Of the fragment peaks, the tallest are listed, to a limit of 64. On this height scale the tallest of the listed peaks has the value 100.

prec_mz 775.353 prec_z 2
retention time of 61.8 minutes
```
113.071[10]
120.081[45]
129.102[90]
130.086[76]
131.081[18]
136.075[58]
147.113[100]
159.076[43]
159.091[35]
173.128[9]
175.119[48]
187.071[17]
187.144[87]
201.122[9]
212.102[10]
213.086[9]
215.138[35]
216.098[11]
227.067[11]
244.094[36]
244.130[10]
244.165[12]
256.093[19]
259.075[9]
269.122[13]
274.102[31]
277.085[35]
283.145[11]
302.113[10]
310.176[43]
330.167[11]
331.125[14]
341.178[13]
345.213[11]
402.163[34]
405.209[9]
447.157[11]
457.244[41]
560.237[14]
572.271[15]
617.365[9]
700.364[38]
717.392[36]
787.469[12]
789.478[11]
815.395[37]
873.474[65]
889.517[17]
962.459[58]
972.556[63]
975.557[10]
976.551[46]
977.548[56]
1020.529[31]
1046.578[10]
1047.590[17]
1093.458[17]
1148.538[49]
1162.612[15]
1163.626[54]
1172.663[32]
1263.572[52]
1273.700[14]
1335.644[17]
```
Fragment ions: 147.113 -> y1; 310.176 -> y2; 457.244 -> y3; 572.271 -> y4; 700.364 -> y5; 815.395 -> y6; 962.459 -> y7; 1148.538 -> y8; 1263.572 -> y9; 159.076 -> b2; 402.163 -> b4; 1093.458 -> b9; 129.102 -> y1-H2O; 130.086 -> y1-NH3; 269.122 -> b3-H2O; 131.081 -> a2; 216.098 -> internal SQ; 244.094 -> internal QD; 244.130 -> internal DK; 302.113 -> internal DW; 331.125 -> internal SQD; 120.081 -> Imm-F; 136.075 -> Imm-Y; 159.091 -> Imm-W
Best candidate: ASQDWFDKDFYK
Match probability: 0.99
Other contenders: none in contention
Modified residues: none
Backbone bonds with an ion: 10 of 11
Neutral mass: 1548.691 Da
Order not fixed by the main ion series: A1-S2

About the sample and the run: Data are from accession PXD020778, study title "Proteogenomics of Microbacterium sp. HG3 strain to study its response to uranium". Species: Microbacterium sp. Sample details: strain: HG3. Enzyme: trypsin. Mass spectrometer used: Q Exactive HF.